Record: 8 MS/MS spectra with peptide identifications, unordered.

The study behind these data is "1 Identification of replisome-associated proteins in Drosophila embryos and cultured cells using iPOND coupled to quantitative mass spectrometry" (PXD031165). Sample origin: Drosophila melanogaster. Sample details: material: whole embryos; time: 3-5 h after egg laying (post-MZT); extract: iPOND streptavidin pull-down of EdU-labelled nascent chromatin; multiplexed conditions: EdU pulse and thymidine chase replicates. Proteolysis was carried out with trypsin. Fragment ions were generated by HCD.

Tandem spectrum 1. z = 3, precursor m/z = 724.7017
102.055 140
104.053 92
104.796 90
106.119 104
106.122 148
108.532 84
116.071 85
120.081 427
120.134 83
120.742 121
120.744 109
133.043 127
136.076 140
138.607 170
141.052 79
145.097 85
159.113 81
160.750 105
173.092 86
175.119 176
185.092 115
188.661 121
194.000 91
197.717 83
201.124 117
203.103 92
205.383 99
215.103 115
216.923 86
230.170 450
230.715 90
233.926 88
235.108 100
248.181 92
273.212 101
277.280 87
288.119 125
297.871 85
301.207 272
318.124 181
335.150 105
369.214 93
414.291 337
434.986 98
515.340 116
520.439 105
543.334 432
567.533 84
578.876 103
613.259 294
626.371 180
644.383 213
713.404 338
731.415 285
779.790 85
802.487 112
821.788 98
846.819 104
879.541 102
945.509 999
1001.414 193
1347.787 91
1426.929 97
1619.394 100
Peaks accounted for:
* 175.12 = y1+ +R
* 335.15 = y2+ +C[+57.0215]
* 613.26 = y4+ +FM
* 1001.41 = y8+
* 301.21 = b1+ +[+229.1629]-A
* 414.29 = b2+ +L
* 543.33 = b3+ +E
* 644.38 = b4+ +T
* 731.42 = b5+ +S
* 945.51 = b7+ +VD
* 318.12 = y2-NH3+
* 626.37 = b4-H2O+
* 713.40 = b5-H2O+
* 273.21 = a1+
* 515.34 = a3+
* 145.10 = int(TA-CO)
* 173.09 = int(TA)
* 185.09 = int(TT-H2O)
* 203.10 = int(TT)
* 215.10 = int(VD)
* 288.12 = int(TAD)
* 102.06 = imm(E)
* 104.05 = imm(M)
* 120.08 = imm(F)
* 133.04 = imm(C(cam))
* 230.17 = intact tag
Putative IDs:
  [+229.1629]-ALETSVDLITTADFMC[+57.0215]R [confident]
Monoisotopic mass: 2171.0805 Da
Error: +1.3 ppm
From protein: Transcription initiation factor IIB (TfIIB, P29052)

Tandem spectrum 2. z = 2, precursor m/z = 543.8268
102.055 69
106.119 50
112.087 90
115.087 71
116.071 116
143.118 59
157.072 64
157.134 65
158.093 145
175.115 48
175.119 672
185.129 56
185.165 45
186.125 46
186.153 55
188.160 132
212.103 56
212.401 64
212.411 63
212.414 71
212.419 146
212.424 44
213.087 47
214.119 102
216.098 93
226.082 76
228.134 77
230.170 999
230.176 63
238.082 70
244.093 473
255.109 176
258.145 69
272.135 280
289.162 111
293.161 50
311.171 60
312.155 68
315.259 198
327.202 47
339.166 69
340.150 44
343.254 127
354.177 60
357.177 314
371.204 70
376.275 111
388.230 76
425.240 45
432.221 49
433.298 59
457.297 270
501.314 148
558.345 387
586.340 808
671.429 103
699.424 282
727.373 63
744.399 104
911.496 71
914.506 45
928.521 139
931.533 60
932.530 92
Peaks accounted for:
* 175.12 = y1+ +R
* 289.16 = y2+ +N
* 388.23 = y3+ +V
* 501.31 = y4+ +I
* 744.40 = y6+ +NE
* 343.25 = b1+ +[+229.1629]-I
* 457.30 = b2+ +N
* 586.34 = b3+ +E
* 699.42 = b4+ +I
* 158.09 = y1-NH3+
* 272.14 = y2-NH3+
* 371.20 = y3-NH3+
* 727.37 = y6-NH3+
* 315.26 = a1+
* 558.35 = a3+
* 671.43 = a4+
* 186.13 = int(VN-CO)
* 214.12 = int(VN)
* 216.10 = int(NE-CO)
* 226.08 = int(NE-H2O)
* 244.09 = int(NE)
* 327.20 = int(IVN)
* 339.17 = int(NEI-H2O)
* 357.18 = int(NEI)
* 102.06 = imm(E)
* 112.09 = imm(R-NH3)
* 230.17 = intact tag
Putative IDs:
  [+229.1629]-INEIVNR [confident]
Monoisotopic mass: 1085.6396 Da
Error: -0.5 ppm

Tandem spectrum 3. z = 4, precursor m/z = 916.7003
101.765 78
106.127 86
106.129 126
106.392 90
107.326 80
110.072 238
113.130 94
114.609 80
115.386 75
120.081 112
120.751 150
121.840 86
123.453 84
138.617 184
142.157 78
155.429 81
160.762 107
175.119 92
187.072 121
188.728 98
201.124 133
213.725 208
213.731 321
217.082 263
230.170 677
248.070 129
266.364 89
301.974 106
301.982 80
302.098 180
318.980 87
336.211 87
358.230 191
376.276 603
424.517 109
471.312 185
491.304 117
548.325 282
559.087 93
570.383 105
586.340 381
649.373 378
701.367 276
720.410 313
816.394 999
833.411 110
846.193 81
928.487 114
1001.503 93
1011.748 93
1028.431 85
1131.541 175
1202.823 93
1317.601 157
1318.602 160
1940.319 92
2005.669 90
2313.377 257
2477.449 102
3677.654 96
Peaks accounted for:
* 376.28 = y1+ +K[+229.1629]
* 491.30 = y2+ +D
* 548.33 = y3+ +G
* 649.37 = y4+ +T
* 720.41 = y5+ +A
* 358.23 = b2+ +[+229.1629]-GA
* 471.31 = b3+ +L
* 586.34 = b4+ +D
* 701.37 = b5+ +D
* 816.39 = b6+ +D
* 1131.54 = b9+ +VTD
* 1317.60 = b11+ +AD
* 187.07 = int(DA)
* 201.12 = int(VT)
* 217.08 = int(TD)
* 248.07 = int(SC[+57.0215])
* 302.10 = int(DAD)
* 110.07 = imm(H)
* 120.08 = imm(F)
* 230.17 = intact tag
* 1318.60 = b11+ isotope
Putative IDs:
  [+229.1629]-GALDDDVTDADIISC[+57.0215]VEFNHDGELLATGDK[+229.1629] [probable]
Monoisotopic mass: 3662.7663 Da
Error: +1.6 ppm

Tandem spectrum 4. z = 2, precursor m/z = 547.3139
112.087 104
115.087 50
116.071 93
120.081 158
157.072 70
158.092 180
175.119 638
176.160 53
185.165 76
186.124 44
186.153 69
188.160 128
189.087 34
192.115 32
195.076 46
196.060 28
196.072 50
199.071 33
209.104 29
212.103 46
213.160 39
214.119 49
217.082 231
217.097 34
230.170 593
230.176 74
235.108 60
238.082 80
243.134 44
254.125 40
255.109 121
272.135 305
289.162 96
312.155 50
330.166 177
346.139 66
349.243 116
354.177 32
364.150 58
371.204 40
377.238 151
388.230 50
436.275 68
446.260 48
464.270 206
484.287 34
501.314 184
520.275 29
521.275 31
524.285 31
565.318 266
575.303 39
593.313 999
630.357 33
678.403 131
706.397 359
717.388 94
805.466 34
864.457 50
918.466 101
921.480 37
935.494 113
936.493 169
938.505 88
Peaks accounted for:
* 175.12 = y1+ +R
* 289.16 = y2+ +N
* 388.23 = y3+ +V
* 501.31 = y4+ +L
* 630.36 = y5+ +E
* 717.39 = y6+ +S
* 377.24 = b1+ +[+229.1629]-F
* 464.27 = b2+ +S
* 593.31 = b3+ +E
* 706.40 = b4+ +L
* 805.47 = b5+ +V
* 158.09 = y1-NH3+
* 272.14 = y2-NH3+
* 371.20 = y3-NH3+
* 484.29 = y4-NH3+
* 446.26 = b2-H2O+
* 575.30 = b3-H2O+
* 349.24 = a1+
* 436.28 = a2+
* 565.32 = a3+
* 678.40 = a4+
* 185.17 = int(LV-CO)
* 186.12 = int(VN-CO)
* 189.09 = int(SE-CO)
* 199.07 = int(SE-H2O)
* 213.16 = int(LV)
* 214.12 = int(VN)
* 217.08 = int(SE)
* 243.13 = int(EL)
* 312.16 = int(SEL-H2O)
* 330.17 = int(SEL)
* 112.09 = imm(R-NH3)
* 120.08 = imm(F)
* 230.17 = intact tag
Putative IDs:
  [+229.1629]-FSELVNR [confident]
Monoisotopic mass: 1092.6130 Da
Error: +0.2 ppm

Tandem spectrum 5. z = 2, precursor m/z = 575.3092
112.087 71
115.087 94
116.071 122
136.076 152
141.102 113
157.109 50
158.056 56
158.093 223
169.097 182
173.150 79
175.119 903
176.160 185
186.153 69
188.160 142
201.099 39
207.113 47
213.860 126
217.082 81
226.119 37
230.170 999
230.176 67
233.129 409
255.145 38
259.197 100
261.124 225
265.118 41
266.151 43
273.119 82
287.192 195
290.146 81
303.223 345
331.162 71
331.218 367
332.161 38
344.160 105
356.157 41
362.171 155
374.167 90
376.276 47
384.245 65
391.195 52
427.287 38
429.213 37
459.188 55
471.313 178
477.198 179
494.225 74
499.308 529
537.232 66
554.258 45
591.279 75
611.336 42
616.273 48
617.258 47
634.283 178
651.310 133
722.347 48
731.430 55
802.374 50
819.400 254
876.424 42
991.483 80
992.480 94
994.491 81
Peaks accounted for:
* 175.12 = y1+ +R
* 290.15 = y2+ +D
* 391.20 = y3+ +T
* 554.26 = y4+ +Y
* 651.31 = y5+ +P
* 722.35 = y6+ +A
* 819.40 = y7+ +P
* 331.22 = b1+ +[+229.1629]-T
* 499.31 = b3+ +PA
* 157.11 = y1-H2O+
* 158.09 = y1-NH3+
* 273.12 = y2-NH3+
* 374.17 = y3-NH3+
* 537.23 = y4-NH3+
* 634.28 = y5-NH3+
* 802.37 = y7-NH3+
* 303.22 = a1+
* 471.31 = a3+
* 141.10 = int(PA-CO)
* 169.10 = int(PA)
* 217.08 = int(TD)
* 233.13 = int(PY-CO)
* 261.12 = int(PY)
* 265.12 = int(YT)
* 266.15 = int(PAP)
* 332.16 = int(APY)
* 344.16 = int(PYT-H2O)
* 362.17 = int(PYT)
* 429.21 = int(PAPY)
* 477.20 = int(PYTD)
* 112.09 = imm(R-NH3)
* 136.08 = imm(Y)
* 230.17 = intact tag
Putative IDs:
  [+229.1629]-TPAPYTDR [confident]
Monoisotopic mass: 1148.6029 Da
Error: +0.8 ppm
From protein: Cell division cycle 5, isoform A (Cdc5, Q9W0R0)

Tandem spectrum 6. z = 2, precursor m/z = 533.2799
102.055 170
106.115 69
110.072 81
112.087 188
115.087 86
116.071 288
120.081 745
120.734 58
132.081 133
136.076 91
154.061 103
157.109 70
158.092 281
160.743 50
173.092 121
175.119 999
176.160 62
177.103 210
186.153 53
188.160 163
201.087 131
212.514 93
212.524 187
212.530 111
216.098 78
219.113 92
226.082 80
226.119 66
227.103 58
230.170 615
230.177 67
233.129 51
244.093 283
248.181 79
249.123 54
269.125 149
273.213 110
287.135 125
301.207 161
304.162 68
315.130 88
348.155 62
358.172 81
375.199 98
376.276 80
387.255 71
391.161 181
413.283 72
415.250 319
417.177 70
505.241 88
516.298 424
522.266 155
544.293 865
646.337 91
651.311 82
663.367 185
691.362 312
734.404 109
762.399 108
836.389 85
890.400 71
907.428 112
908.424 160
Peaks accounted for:
* 175.12 = y1+ +R
* 304.16 = y2+ +E
* 375.20 = y3+ +A
* 522.27 = y4+ +F
* 651.31 = y5+ +E
* 301.21 = b1+ +[+229.1629]-A
* 415.25 = b2+ +N
* 544.29 = b3+ +E
* 691.36 = b4+ +F
* 762.40 = b5+ +A
* 157.11 = y1-H2O+
* 158.09 = y1-NH3+
* 287.14 = y2-NH3+
* 358.17 = y3-NH3+
* 505.24 = y4-NH3+
* 273.21 = a1+
* 387.26 = a2+
* 516.30 = a3+
* 663.37 = a4+
* 734.40 = a5+
* 173.09 = int(AE-CO)
* 201.09 = int(AE)
* 216.10 = int(NE-CO)
* 219.11 = int(FA)
* 226.08 = int(NE-H2O)
* 244.09 = int(NE)
* 348.16 = int(EFA)
* 391.16 = int(NEF)
* 102.06 = imm(E)
* 112.09 = imm(R-NH3)
* 120.08 = imm(F)
* 230.17 = intact tag
Putative IDs:
  [+229.1629]-ANEFAER [confident]
Monoisotopic mass: 1064.5454 Da
Error: -0.1 ppm
From protein: Clathrin heavy chain (Chc, P29742)

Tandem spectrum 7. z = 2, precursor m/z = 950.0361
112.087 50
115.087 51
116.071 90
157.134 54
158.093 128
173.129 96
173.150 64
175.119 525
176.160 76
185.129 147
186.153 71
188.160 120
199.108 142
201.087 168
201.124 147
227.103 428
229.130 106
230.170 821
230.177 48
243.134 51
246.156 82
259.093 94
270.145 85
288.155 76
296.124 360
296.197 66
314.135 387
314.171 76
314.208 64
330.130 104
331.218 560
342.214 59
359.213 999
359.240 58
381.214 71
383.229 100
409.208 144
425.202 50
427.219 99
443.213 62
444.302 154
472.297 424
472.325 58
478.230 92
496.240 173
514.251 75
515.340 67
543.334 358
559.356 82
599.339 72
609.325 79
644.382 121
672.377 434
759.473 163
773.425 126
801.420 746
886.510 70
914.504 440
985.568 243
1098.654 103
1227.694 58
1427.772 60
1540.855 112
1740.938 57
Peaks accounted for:
* 175.12 = y1+ +R
* 246.16 = y2+ +A
* 359.24 = y3+ +L
* 472.33 = y4+ +L
* 559.36 = y5+ +S
* 759.47 = y7+ +SL
* 985.57 = y9+ +PE
* 1098.65 = y10+ +L
* 1227.69 = y11+ +E
* 359.21 = b1+ +[+229.1629]-E
* 472.30 = b2+ +L
* 543.33 = b3+ +A
* 672.38 = b4+ +E
* 801.42 = b5+ +E
* 914.50 = b6+ +L
* 158.09 = y1-NH3+
* 229.13 = y2-NH3+
* 342.21 = y3-NH3+
* 331.22 = a1+
* 444.30 = a2+
* 515.34 = a3+
* 644.38 = a4+
* 773.43 = a5+
* 886.51 = a6+
* 157.13 = int(LA-CO)
* 173.13 = int(SL-CO)
* 185.13 = int(LA)
* 199.11 = int(PE-CO)
* 201.09 = int(AE)
* 201.12 = int(SL)
* 227.10 = int(PE)
* 243.13 = int(EL)
* 259.09 = int(EE)
* 270.15 = int(SLS-H2O)
* 288.16 = int(SLS)
* 296.12 = int(PES-H2O)
* 296.20 = int(LSL-H2O)
* 314.14 = int(PES)
* 314.17 = int(LAE)
* 314.21 = int(LSL)
* 330.13 = int(AEE)
* 427.22 = int(LPES)
* 443.21 = int(LAEE)
* 514.25 = int(PESLS)
* 112.09 = imm(R-NH3)
* 230.17 = intact tag
Putative IDs:
  [+229.1629]-ELAEELPESLSLLAR [confident]
Monoisotopic mass: 1898.0563 Da
Error: +0.7 ppm

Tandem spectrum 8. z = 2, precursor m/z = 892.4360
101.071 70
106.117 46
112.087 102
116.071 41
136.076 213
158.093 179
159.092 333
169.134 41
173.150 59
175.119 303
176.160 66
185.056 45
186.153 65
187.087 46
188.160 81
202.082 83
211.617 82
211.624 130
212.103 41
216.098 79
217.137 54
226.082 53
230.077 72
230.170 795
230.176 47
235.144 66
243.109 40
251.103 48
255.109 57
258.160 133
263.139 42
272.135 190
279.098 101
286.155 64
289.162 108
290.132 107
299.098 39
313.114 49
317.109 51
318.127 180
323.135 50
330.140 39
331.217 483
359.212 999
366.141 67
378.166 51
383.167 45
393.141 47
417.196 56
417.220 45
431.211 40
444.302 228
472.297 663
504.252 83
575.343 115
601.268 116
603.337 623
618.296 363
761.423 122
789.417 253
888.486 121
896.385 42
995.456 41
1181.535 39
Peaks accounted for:
* 175.12 = y1+ +R
* 289.16 = y2+ +N
* 417.22 = y3+ +Q
* 504.25 = y4+ +S
* 618.30 = y5+ +N
* 896.39 = y7+ +YD
* 995.46 = y8+ +V
* 1181.54 = y9+ +W
* 359.21 = b1+ +[+229.1629]-E
* 472.30 = b2+ +L
* 603.34 = b3+ +M
* 789.42 = b4+ +W
* 888.49 = b5+ +V
* 158.09 = y1-NH3+
* 272.14 = y2-NH3+
* 601.27 = y5-NH3+
* 331.22 = a1+
* 444.30 = a2+
* 575.34 = a3+
* 761.42 = a4+
* 202.08 = int(NS)
* 216.10 = int(SQ)
* 230.08 = int(DN)
* 235.14 = int(VY-CO)
* 243.11 = int(QN)
* 251.10 = int(YD-CO)
* 258.16 = int(WV-CO)
* 263.14 = int(VY)
* 279.10 = int(YD)
* 286.16 = int(WV)
* 290.13 = int(MW-CO)
* 299.10 = int(DNS-H2O)
* 317.11 = int(DNS)
* 318.13 = int(MW)
* 330.14 = int(NSQ)
* 378.17 = int(VYD)
* 393.14 = int(YDN)
* 417.20 = int(MWV)
* 431.21 = int(LMW)
* 101.07 = imm(Q)
* 112.09 = imm(R-NH3)
* 136.08 = imm(Y)
* 159.09 = imm(W)
* 230.17 = intact tag
Putative IDs:
  [+229.1629]-ELMWVYDNSQNR [confident]
Monoisotopic mass: 1782.8562 Da
Error: +0.7 ppm
From protein: DNA topoisomerase 2 (Top2, P15348)